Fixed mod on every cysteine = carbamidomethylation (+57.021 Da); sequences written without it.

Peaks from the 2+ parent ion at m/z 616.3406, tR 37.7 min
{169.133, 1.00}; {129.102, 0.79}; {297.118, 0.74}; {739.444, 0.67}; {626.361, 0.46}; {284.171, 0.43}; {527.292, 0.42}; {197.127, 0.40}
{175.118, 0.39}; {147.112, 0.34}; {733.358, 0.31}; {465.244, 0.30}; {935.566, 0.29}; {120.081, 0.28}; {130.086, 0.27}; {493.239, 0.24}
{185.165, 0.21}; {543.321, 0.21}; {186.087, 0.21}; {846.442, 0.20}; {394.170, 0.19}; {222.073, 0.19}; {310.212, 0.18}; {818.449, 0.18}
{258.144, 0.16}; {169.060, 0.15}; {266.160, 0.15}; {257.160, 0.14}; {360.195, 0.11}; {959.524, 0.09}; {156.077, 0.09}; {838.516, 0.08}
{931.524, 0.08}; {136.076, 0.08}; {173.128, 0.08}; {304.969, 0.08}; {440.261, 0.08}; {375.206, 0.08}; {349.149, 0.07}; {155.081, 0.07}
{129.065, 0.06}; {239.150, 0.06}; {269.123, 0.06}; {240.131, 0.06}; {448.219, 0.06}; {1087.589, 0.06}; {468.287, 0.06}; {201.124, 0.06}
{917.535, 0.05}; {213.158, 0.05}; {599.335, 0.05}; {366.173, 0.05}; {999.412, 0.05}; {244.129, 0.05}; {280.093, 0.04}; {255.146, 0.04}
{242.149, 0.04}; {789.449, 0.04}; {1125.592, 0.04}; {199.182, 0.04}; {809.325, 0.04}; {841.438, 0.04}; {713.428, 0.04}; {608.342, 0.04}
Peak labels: 147.112 (y1 +K), 284.171 (y2 +H), 440.261 (y4 +GV), 527.292 (y5 +S), 626.361 (y6 +V), 739.444 (y7 +L), 838.516 (y8 +V), 935.566 (y9 +P), 468.287 (y9^2), 169.060 (b2 +[Gln->pyro-Glu]-QG), 297.118 (b3 +Q), 394.170 (b4 +P), 493.239 (b5 +V), 129.102 (y1-18), 130.086 (y1-17), 266.160 (y2-18), 280.093 (b3-17), 269.123 (a3), 366.173 (a4), 465.244 (a5), 244.129 (VSG internal), 310.212 (PVL internal)
Peptide: [Gln->pyro-Glu]-QGQPVLVSGVHK - 0.99
Elemental formula: C55H90N16O16 | Calculated mass: 1230.6721 Da | Bond coverage: 9 of 11 | Source protein: Lysine-specific demethylase 3B (Kdm3b, Q6ZPY7) | Position in protein: 1412-1423 | Measured neutral mass: 1230.667 Da

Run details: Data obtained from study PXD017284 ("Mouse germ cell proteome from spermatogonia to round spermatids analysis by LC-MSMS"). The analysed material came from Mus musculus. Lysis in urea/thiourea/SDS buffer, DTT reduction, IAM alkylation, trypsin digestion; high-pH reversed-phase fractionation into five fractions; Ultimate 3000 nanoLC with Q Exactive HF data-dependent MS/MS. The sample: material: male germ cells; fraction: fraction 4. Digest: trypsin. For these measurements the instrument was Q Exactive HF and fragmentation was done by HCD.